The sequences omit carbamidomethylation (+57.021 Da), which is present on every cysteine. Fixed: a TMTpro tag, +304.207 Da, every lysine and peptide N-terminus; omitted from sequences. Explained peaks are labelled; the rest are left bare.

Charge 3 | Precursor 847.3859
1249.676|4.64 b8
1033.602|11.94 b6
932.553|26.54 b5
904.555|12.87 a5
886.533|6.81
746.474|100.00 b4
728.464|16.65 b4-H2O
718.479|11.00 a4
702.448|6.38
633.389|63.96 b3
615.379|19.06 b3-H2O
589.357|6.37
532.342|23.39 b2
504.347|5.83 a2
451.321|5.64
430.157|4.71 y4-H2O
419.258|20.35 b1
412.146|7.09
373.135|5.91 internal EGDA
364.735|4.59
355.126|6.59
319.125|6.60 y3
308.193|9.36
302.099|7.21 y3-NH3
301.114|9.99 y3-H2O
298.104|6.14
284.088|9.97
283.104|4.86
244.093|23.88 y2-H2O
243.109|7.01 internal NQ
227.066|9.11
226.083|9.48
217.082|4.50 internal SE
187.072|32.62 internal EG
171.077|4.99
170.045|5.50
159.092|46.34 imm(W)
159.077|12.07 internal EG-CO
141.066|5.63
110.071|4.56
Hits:
1. NLTLWTSENQGDEGDAGEGEN, 0.90
Modified residues: only the fixed ones
Calculated monoisotopic mass: 2539.1271 Da
Precursor error: +3.4 ppm
Explained intensity: 81%
Backbone bonds with an ion: 8 of 20
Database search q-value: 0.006
Neutral mass: 2539.136 Da
Cleavage: one end was not made by the enzyme

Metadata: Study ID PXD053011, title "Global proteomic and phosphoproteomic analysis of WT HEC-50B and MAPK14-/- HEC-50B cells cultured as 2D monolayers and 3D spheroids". The sample under study is from Homo sapiens. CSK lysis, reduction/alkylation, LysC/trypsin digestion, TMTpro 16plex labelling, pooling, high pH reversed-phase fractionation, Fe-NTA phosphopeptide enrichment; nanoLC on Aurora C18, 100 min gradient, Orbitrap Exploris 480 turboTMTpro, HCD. Experimental condition: strain: HEC-50B; material: cells; time: 12 days culture; extract: phosphopeptides (Fe-NTA enrichment); mixed conditions: wild type and MAPK14 knockout, 2D monolayer and 3D spheroid; fraction: 3. Proteins were digested with trypsin. Note that the data were acquired on Orbitrap Exploris 480 with HCD fragmentation.